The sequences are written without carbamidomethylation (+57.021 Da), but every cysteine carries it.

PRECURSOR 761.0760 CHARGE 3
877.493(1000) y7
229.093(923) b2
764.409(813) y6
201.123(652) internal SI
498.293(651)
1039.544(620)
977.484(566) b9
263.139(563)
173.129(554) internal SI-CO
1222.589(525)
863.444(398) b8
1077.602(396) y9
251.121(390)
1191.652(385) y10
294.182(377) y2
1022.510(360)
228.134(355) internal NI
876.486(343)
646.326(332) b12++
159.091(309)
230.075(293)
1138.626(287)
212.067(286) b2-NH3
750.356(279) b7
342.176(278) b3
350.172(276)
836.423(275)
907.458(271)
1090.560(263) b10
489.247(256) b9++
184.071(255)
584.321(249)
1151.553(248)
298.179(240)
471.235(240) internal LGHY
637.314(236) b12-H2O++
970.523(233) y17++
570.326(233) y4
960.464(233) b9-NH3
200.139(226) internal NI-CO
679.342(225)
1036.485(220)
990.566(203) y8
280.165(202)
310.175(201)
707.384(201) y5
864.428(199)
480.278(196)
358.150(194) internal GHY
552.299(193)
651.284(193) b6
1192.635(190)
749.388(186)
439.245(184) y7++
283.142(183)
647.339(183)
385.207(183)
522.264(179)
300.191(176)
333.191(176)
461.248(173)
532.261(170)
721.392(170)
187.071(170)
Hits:
- NNIDGHVININSILGHYIFK	confident, 99%
Monoisotopic mass: 2280.2015 Da
Error: +2.0 ppm
Matched intensity: 52%
Cleavages seen: 14 of 19
Protein match: Farnesol dehydrogenase-like (PSYICH_LOCUS7522, A0A9P0CMN1)
Position in protein: 136-155
Species: Psylliodes chrysocephalus
Residues the ladder does not order: D4-H6, Y17-I18, F19-K20

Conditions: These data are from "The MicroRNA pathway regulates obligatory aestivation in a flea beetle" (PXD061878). Species of origin: Psylliodes chrysocephalus. Recorded for this sample: material: whole body, adult females (pool of 4). The protease here was trypsin. For these measurements the instrument was Q Exactive and fragmentation was done by HCD.